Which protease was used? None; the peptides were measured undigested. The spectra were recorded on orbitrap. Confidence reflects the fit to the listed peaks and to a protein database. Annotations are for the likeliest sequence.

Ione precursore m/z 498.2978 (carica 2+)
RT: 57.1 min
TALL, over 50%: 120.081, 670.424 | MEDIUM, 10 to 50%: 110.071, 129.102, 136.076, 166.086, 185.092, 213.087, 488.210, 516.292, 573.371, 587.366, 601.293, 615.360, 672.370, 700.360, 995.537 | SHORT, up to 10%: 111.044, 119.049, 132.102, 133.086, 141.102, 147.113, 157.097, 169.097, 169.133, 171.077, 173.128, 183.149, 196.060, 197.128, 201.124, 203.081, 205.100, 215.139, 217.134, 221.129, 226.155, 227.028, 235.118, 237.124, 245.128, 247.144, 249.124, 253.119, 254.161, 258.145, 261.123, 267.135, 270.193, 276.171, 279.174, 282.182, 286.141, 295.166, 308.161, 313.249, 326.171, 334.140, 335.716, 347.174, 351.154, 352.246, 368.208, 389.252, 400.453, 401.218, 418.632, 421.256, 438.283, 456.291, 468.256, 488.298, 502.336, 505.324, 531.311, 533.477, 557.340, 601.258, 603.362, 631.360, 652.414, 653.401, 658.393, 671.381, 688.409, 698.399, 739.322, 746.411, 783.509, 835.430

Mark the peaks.
y1 +L	132.102
y3 +RT	389.252
y4 +I	502.336
y5 +A	573.371
y6 +P	670.424
y6^2+	335.716
y7 +L	783.509
b2 +DP	213.087
b3 +L	326.171
y2-H2O	215.139
y6-H2O	652.414
y6-NH3	653.401
b3-H2O	308.161
a2	185.092
internal LPA	282.182
internal PAIR	438.283

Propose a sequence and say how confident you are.
DPLPAIRTL - high, 99%